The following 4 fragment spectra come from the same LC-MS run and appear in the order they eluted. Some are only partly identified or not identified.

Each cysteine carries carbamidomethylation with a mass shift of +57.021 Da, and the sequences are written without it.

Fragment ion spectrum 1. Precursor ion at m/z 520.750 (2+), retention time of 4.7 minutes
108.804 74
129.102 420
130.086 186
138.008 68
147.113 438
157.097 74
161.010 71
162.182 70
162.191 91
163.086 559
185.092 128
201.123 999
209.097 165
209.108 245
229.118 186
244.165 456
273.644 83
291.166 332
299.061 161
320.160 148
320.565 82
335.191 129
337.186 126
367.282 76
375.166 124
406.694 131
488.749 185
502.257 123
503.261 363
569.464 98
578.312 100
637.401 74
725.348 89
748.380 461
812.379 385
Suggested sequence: DLSM[+15.9949]KDSTK
Assignment confidence: highly likely
Formula: C41H73N11O18S; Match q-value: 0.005; Observed mass: 1039.485 Da
Peak identities: 201.123 (a2), 748.380 (y7-CH4SO), 147.113 (y1), 129.102 (y1-H2O), 812.379 (y7), 130.086 (y1-NH3), 229.118 (b2), 488.749 (p-CH4SO^2+), 406.694 (y7^2+), 335.191 (y3), 578.312 (y5), 725.348 (y6)

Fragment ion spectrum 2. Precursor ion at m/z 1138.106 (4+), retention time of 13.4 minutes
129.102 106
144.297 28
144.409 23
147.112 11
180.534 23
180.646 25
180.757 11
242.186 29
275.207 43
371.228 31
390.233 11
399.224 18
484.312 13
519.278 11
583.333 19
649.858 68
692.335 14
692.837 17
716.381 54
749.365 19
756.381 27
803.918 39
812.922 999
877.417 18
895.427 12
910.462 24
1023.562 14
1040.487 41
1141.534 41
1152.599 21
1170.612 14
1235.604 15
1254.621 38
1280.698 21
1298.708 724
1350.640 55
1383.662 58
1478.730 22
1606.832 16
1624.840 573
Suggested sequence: no peptide assigned
Observed mass: 4548.395 Da

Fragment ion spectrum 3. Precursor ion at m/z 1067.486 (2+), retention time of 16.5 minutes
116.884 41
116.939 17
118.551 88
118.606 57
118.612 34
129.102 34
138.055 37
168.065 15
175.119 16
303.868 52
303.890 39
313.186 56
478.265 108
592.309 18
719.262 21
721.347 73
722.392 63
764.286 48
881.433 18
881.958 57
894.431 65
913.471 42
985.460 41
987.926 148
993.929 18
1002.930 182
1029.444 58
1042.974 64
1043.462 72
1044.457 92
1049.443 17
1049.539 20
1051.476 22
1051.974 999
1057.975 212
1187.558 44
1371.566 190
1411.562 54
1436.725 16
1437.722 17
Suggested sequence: no peptide assigned
Observed mass: 2132.957 Da

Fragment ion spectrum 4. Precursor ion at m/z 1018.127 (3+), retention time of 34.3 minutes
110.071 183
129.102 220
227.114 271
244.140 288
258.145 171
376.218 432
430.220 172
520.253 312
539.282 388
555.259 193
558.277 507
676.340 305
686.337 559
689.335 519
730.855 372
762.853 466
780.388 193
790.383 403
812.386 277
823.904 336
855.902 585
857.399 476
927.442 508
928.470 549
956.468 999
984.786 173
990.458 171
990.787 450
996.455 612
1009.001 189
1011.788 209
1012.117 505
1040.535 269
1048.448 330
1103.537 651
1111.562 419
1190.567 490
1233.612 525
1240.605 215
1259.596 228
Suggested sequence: no confident match
Observed mass: 3051.359 Da

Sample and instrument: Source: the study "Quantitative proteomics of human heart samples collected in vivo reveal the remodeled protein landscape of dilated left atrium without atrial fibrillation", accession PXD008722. Biological source: Homo sapiens. Peptides were produced with trypsin as the protease. Data were collected with HCD fragmentation on Q Exactive.